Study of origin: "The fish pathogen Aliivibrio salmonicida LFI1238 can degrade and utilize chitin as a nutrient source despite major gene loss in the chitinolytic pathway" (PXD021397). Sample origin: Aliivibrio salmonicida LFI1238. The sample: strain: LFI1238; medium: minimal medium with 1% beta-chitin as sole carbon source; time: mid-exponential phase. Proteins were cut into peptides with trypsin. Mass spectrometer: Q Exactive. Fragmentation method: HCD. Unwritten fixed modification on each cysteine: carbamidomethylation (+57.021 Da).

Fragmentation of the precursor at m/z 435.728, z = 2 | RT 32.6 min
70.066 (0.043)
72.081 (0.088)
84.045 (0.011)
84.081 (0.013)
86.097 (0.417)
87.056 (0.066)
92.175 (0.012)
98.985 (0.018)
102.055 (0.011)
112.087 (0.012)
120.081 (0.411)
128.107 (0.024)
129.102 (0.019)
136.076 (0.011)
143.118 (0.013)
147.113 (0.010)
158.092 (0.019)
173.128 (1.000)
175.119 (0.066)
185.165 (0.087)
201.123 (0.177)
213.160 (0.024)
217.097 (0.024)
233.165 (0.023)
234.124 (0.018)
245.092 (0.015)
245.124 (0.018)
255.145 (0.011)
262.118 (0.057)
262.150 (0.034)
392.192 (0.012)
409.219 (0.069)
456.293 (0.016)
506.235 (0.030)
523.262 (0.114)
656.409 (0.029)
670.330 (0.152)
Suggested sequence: SLFNFSR (0.99)
Modifications: none; Calculated mass: 869.4396 Da; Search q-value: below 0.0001; Taxon: Aliivibrio salmonicida; Measured neutral mass: 869.441 Da
Peak assignments: 86.097 (immonium L/I), 87.056 (immonium N), 112.087 (immonium R-NH3), 120.081 (immonium F), 158.092 (y1-NH3), 173.128 (a2), 175.119 (y1), 201.123 (b2), 234.124 (internal FN-CO), 245.124 (y2-NH3), 262.118 (internal FN), 262.150 (y2), 392.192 (y3-NH3), 409.219 (y3), 506.235 (y4-NH3), 523.262 (y4), 670.330 (y5)